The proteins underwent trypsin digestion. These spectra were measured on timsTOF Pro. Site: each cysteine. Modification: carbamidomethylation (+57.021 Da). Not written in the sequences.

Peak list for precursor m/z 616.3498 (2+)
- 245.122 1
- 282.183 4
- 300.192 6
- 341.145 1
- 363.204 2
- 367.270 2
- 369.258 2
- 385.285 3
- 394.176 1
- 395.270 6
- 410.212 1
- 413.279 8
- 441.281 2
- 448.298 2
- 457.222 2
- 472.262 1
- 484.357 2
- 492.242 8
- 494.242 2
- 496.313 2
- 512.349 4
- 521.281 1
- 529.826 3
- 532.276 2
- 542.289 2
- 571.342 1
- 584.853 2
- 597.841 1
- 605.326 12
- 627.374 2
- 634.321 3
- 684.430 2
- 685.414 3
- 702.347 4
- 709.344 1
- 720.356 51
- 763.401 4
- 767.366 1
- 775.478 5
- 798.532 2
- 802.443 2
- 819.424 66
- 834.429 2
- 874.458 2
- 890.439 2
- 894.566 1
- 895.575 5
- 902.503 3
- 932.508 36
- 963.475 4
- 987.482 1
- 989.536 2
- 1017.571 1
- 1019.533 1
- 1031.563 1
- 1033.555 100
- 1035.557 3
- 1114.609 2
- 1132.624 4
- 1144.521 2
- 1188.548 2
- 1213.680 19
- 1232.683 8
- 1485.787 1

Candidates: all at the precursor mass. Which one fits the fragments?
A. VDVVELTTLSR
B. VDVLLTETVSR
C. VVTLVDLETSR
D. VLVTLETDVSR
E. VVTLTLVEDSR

C, namely VVTLVDLETSR.

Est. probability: 99%
Fragment annotation: y3 (363.204), y4 (492.242), y5 (605.326), y6 (720.356), y7 (819.424), y7^2 (410.212), y8 (932.508), y9 (1033.555), y10 (1132.624), b3 (300.192), b4 (413.279), b5 (512.349), b6 (627.374), y2-NH3 (245.122), y6-H2O (702.347), y10-H2O (1114.609), b3-H2O (282.183), b4-H2O (395.270), a4 (385.285)